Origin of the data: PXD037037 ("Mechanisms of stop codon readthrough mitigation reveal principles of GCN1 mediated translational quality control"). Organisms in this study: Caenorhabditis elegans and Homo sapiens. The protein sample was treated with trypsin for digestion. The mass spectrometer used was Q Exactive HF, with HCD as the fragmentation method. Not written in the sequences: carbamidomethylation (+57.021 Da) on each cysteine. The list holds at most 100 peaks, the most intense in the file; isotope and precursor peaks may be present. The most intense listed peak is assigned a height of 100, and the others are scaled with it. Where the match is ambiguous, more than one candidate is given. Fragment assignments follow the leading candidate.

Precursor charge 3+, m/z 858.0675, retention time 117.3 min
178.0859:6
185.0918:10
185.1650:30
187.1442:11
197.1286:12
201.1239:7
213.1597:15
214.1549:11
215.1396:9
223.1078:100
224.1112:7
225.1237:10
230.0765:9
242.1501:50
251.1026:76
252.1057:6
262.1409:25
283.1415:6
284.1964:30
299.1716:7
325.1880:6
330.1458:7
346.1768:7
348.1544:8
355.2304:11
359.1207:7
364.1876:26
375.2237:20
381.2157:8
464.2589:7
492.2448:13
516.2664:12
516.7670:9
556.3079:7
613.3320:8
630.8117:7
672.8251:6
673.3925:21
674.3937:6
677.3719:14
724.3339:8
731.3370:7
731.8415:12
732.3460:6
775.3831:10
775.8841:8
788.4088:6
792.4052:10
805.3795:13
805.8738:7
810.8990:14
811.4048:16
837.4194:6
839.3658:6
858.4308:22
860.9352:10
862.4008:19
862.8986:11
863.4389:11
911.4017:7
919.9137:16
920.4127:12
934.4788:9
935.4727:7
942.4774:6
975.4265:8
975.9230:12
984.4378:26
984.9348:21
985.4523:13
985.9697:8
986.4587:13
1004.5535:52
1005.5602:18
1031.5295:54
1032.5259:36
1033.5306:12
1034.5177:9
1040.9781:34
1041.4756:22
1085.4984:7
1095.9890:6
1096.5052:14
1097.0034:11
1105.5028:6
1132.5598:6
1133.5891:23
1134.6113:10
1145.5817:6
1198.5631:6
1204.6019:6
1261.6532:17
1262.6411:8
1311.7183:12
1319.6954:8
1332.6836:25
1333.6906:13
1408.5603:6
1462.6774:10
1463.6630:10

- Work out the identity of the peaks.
  223.11 a2, 251.10 b2, 1031.53 y9, 242.15 int. LQ, 1032.53 y9 13C, 1040.98 y18²⁺, 364.19 b3, 984.44 y17²⁺, 262.14 y2, 1041.48 y18²⁺ 13C, 984.93 y17²⁺ 13C, 673.39 y6, 375.22 y3, 862.40 y15²⁺, 919.91 y16²⁺, 1096.51 y19-NH3²⁺, 492.24 b4, 805.38 y14²⁺, 731.84 y13²⁺, 920.41 y16²⁺ 13C, 975.92 y17-NH3²⁺, 1033.53 y9 13C2, 862.90 y15²⁺ 13C, 1097.00 y19-NH3²⁺ 13C, 214.15 int. LQ-CO, 1462.68 y13, 230.08 int. DN, 975.43 y17-H2O²⁺, 224.11 a2 13C, 346.18 b3-H2O, 299.17 int. GQI, 359.12 int. EDN, 630.81 y11²⁺, 911.40 y16-NH3²⁺, 805.87 y14²⁺ 13C, 252.11 b2 13C, 788.41 y7, 732.35 y13²⁺ 13C, 1145.58 y10, 1095.99 y19-H2O²⁺, 674.39 y6 13C

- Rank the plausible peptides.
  {"SYLQIEDNFSDDNSRN[+0.9840]GQILDK": 0.95}

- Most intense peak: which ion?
  That's a2 at m/z 223.1078, in other words the first 2 residues (SY), charge 1+, minus CO.

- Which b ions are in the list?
  b2, b3 and b4.